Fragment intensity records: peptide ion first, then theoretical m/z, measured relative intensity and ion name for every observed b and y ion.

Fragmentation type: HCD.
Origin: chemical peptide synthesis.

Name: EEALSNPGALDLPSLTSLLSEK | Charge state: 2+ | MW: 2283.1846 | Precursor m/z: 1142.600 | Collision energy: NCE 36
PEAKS
m=147.113 i=12 y1
m=259.092 i=56 b2
m=276.155 i=8 y2
m=330.130 i=85 b3
m=363.187 i=41 y3
m=443.214 i=9 b4
m=476.271 i=35 y4
m=530.246 i=3 b5
m=589.356 i=22 y5
m=644.289 i=3 b6
m=676.388 i=38 y6
m=777.435 i=30 y7
m=820.959 i=3 y16++
m=890.519 i=11 y8
m=977.551 i=7 y9
m=1074.604 i=100 y10
m=1187.688 i=26 y11
m=1302.715 i=15 y12
m=1415.799 i=13 y13
m=1486.836 i=5 y14
m=1543.858 i=4 y15
m=1640.911 i=18 y16

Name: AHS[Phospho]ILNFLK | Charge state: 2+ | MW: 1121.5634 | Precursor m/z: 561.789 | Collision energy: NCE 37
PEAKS
m=147.113 i=45 y1
m=209.103 i=100 b2
m=260.197 i=24 y2
m=261.158 i=1 y4++
m=376.102 i=11 b3
m=407.265 i=16 y3
m=432.194 i=2 b7++
m=489.186 i=6 b4
m=521.308 i=17 y4
m=526.270 i=15 y8++
m=602.270 i=10 b5
m=634.392 i=14 y5
m=716.313 i=26 b6
m=747.476 i=13 y6
m=863.381 i=8 b7
m=914.475 i=7 y7

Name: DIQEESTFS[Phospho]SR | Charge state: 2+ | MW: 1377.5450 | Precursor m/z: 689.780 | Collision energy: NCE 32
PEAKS
m=175.119 i=47 y1
m=229.118 i=100 b2
m=262.151 i=81 y2
m=357.177 i=76 b3
m=429.149 i=28 y3
m=486.219 i=39 b4
m=677.265 i=22 y5
m=764.297 i=65 y6
m=893.340 i=30 y7
m=1022.383 i=32 y8

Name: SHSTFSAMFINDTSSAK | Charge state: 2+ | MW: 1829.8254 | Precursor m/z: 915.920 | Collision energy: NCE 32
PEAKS
m=147.113 i=4 y1
m=218.150 i=4 y2
m=225.098 i=100 b2
m=305.182 i=7 y3
m=312.130 i=22 b3
m=392.214 i=10 y4
m=413.178 i=7 b4
m=493.262 i=15 y5
m=560.246 i=6 b5
m=608.289 i=8 y6
m=647.278 i=4 b6
m=718.315 i=5 b7
m=722.332 i=23 y7
m=835.416 i=13 y8
m=849.356 i=8 b8
m=872.404 i=4 y16++
m=982.484 i=17 y9
m=996.424 i=8 b9
m=1109.508 i=3 b10
m=1113.525 i=15 y10
m=1184.562 i=12 y11
m=1223.551 i=1 b11
m=1271.594 i=20 y12
m=1338.578 i=2 b12
m=1418.662 i=11 y13
m=1519.710 i=11 y14
m=1606.742 i=22 y15

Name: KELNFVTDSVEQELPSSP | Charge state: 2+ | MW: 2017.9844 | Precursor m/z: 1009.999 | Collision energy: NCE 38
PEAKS
m=116.071 i=54 y1
m=203.103 i=100 y2
m=290.135 i=12 y3
m=371.229 i=15 b3
m=387.187 i=66 y4
m=485.272 i=9 b4
m=500.271 i=9 y5
m=517.761 i=8 b9++
m=632.340 i=16 b5
m=731.409 i=27 b6
m=832.456 i=9 b7
m=947.483 i=20 b8
m=1034.515 i=17 b9
m=1133.584 i=19 b10
m=1262.626 i=12 b11

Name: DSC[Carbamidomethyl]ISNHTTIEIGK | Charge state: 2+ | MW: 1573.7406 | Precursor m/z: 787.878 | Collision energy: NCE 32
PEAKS
m=147.113 i=46 y1
m=203.066 i=7 b2
m=204.134 i=100 y2
m=317.218 i=54 y3
m=363.097 i=44 b3
m=446.261 i=28 y4
m=449.753 i=7 y8++
m=550.291 i=9 y10++
m=559.345 i=7 y5
m=563.213 i=9 b5
m=606.833 i=11 y11++
m=660.393 i=17 y6
m=686.848 i=13 y12++
m=730.364 i=22 y13++
m=761.440 i=19 y7
m=814.315 i=19 b7
m=898.499 i=15 y8
m=915.362 i=20 b8
m=1012.542 i=15 y9
m=1016.410 i=20 b9
m=1099.574 i=54 y10
m=1129.494 i=15 b10
m=1212.658 i=11 y11
m=1258.537 i=65 b11
m=1371.621 i=19 b12